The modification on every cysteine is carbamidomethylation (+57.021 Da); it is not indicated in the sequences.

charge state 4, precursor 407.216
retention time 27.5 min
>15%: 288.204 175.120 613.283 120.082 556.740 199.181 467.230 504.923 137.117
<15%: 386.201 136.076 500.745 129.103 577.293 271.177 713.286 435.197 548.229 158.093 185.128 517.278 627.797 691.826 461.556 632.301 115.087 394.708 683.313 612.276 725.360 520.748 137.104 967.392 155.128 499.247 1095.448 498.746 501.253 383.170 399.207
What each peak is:
158.093	y1-NH3
175.120	y1
199.181	a2
271.177	y2-NH3
288.204	y2
386.201	y9+++
394.708	y6++
467.230	y11+++
500.745	y8++
504.923	y12+++
517.278	y4
627.797	y10-NH3++
632.301	y5
691.826	y11-NH3++
713.286	internal PDRDND
Peptide call: LIQDRPDRDNDLR
Assignment confidence: 0.99
Modifications: none
Formula: C66H112N24O24
Theoretical neutral mass: 1624.8281 Da
Protein match: DNA replication licensing factor MCM7 (MCM7, P33993)
Location: 520-532
Organism: Homo sapiens
Order not shown by the fragments: Q3-D4, P6-D7, N10-D11

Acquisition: Taxonomy: Homo sapiens. Sample conditions: material: cultured colon cancer cells; method: Q Exactive LC-MS/MS. Dissociation method: HCD.